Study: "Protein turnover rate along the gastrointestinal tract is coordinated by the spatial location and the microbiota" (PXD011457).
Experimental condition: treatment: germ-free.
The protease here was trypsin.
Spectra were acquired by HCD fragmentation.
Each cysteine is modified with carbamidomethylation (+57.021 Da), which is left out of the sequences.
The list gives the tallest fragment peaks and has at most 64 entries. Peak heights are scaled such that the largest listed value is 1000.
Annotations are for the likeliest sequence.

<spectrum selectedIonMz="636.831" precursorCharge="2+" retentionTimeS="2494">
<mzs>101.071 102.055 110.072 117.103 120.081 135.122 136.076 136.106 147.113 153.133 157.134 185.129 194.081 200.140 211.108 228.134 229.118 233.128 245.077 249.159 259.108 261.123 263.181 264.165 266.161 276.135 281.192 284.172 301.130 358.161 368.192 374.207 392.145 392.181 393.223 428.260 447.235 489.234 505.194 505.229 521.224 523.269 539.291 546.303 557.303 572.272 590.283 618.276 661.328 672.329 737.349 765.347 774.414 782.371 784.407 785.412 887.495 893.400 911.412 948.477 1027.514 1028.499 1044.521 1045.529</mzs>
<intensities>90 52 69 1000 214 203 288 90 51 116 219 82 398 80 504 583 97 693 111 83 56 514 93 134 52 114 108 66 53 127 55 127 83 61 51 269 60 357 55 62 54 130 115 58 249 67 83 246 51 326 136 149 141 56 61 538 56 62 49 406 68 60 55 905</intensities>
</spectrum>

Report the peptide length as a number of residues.
Residue count: 10.

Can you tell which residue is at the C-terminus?
That is lysine (K).

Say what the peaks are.
153.133 = y1 +K[Label:13C(6)], 281.192 = y2 +Q, 428.260 = y3 +F, 557.303 = y4 +E, 672.329 = y5 +D, 785.412 = y6 +L, 948.477 = y7 +Y, 1045.529 = y8 +P, 523.269 = y8++, 228.134 = b2 +VQ, 135.122 = y1-H2O, 136.106 = y1-NH3, 263.181 = y2-H2O, 264.165 = y2-NH3, 539.291 = y4-H2O, 1027.514 = y8-H2O, 1028.499 = y8-NH3, 211.108 = b2-NH3, 200.140 = a2, 229.118 = int. LD, 233.128 = int. PY-CO, 245.077 = int. DE, 261.123 = int. PY, 276.135 = int. FQ, 358.161 = int. LDE, 374.207 = int. PYL, 392.145 = int. DEF, 392.181 = int. YLD, 489.234 = int. PYLD, 505.229 = int. LDEF, 521.224 = int. YLDE, 618.276 = int. PYLDE, 765.347 = int. PYLDEF, 101.071 = Q immonium, 102.055 = E immonium, 120.081 = F immonium, 136.076 = Y immonium

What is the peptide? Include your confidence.
1) VQPYLDEFQK[Label:13C(6)] (confidence 99%)

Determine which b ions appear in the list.
b2.

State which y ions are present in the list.
y1, y2, y3, y4, y5, y6, y7 and y8.

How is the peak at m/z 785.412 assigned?
The annotation at m/z 785.412 is y6, which stands for the last 6 residues (LDEFQK), charge 1+.

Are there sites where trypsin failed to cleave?
Zero.